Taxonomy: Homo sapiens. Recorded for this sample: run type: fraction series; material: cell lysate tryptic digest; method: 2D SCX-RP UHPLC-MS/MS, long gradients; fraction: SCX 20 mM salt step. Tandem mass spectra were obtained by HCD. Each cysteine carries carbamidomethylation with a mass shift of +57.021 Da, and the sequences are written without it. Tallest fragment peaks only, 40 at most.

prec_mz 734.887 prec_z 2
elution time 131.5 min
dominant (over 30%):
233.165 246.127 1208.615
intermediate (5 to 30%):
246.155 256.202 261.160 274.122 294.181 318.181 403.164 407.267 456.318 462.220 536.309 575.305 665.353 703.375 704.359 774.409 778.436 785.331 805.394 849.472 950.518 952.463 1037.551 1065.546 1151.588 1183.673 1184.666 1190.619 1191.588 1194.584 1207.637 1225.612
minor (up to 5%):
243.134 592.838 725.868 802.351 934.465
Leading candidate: FIGNSTAIQ(deam)ELFK
Conf.: high
Mods: deamidation on Q9; Formula: C68H105N15O21; Theoretical neutral mass: 1467.7609 Da; Matched intensity: 57%; Order taken from the database: F1-I2, F12-K13
Assigned peaks: 233.165 [a2] | 243.134 [IQ(deam) internal] | 261.160 [b2] | 294.181 [y2] | 318.181 [b3] | 407.267 [y3] | 536.309 [y4] | 665.353 [y5] | 778.436 [y6] | 849.472 [y7] | 950.518 [y8] | 1037.551 [y9] | 1151.588 [y10] | 1191.588 [y11-NH3] | 1208.615 [y11]